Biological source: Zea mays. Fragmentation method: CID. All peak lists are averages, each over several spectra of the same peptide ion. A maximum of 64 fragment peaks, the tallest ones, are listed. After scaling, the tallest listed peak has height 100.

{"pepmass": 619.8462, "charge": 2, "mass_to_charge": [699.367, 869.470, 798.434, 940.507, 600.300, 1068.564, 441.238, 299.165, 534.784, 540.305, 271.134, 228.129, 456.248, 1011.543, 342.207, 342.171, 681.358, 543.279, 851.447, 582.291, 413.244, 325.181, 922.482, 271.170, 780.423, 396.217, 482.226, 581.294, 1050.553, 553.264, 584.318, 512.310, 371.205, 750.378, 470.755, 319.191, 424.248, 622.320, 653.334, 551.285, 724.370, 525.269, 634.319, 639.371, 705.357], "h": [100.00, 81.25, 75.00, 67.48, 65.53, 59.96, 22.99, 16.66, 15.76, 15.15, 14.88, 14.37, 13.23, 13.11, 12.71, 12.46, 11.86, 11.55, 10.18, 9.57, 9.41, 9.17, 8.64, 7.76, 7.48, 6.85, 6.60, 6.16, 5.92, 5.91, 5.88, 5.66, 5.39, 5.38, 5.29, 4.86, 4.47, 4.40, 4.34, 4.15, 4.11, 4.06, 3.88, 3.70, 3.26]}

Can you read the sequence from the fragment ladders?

For the precursor at m/z 619.8462 in charge state 2+, the neutral mass is 1237.678 Da.

Reading the y ions from the C-terminus, with water plus a proton (19.018) as the start:
y? 319.191: +300.173 = a stretch of undetermined residues
y? 456.248: +137.057 = H
y? 543.279: +87.031 = S
y? 600.300: +57.021 = G
y? 699.367: +99.067 = V
y? 798.434: +99.067 = V
y? 869.470: +71.036 = A
y? 940.507: +71.037 = A
y? 1011.543: +71.036 = A
y? 1068.564: +57.021 = G
Last y -> MH+ (whole peptide): 170.12 = possibly A + V, or G + L/I

b series, N-terminal residue first, counted from a proton (1.007):
b? 228.129: +227.122 = possibly A + R, or L/I + N, or Q + V
b? 299.165: +71.036 = A
b? 441.238: +142.073 = a gap consistent with A + A
b? 540.305: +99.067 = V
b? 639.371: +99.066 = V

These steps get as far as [170.12 Da]GAAAVVGSH[300.173 Da], leaving the gaps open.

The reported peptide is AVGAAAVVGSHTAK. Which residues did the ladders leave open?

AV accounts for the 170.12 gap (calc. 170.106).
TAK accounts for the 300.173 gap (calc. 300.180).
Calculated mass 1237.678 Da; observed 1237.678 Da.

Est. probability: 0.99
Explained peaks: 228.129 is b3, 271.134 is internal GAAA, 271.170 is a4, 299.165 is b4, 319.191 is y3, 413.244 is a6, 441.238 is b6, 456.248 is y4, 470.755 is y10++, 512.310 is a7, 525.269 is y5-H2O, 534.784 is y12++, 540.305 is b7, 543.279 is y5, 582.291 is y6-H2O, 584.318 is y13++, 600.300 is y6, 639.371 is b8, 681.358 is y7-H2O, 699.367 is y7, 780.423 is y8-H2O, 798.434 is y8, 869.470 is y9, 940.507 is y10, 1011.543 is y11, 1050.553 is y12-H2O, 1068.564 is y12